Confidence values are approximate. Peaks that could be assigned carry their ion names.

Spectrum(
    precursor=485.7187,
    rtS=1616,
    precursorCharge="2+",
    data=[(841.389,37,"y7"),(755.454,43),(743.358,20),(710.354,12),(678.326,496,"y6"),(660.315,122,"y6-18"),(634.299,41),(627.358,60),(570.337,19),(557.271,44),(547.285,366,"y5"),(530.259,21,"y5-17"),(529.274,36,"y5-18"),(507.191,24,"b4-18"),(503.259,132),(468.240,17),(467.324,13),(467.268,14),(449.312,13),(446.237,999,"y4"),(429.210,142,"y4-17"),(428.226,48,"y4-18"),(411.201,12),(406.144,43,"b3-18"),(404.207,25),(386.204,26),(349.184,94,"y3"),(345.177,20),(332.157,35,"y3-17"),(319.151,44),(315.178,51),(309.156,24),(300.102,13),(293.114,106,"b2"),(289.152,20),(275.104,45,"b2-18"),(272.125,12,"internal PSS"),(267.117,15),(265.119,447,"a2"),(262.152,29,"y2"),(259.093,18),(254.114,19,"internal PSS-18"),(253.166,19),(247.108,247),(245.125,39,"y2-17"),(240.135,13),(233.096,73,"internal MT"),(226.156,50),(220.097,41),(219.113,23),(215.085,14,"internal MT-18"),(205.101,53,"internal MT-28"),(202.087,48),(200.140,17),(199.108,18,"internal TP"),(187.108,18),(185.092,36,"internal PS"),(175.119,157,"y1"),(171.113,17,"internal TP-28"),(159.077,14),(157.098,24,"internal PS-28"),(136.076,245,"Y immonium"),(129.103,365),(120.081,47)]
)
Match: EYMTPSSR, probability 99%
Mass error: +0.3 ppm
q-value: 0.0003
Protein: E3 ubiquitin-protein ligase CBL (CBL, P22681)
Protein's organism: Homo sapiens
Residues the ladder does not order: none

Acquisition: organism=Homo sapiens. The sample: material: lung tumor tissue; clinical group: non-small cell lung carcinoma; extract: MHC class I immunoprecipitation (W6/32), eluted peptides. The peptides under study were measured in the absence of a protease digestion step. Mass spectrometer used: orbitrap.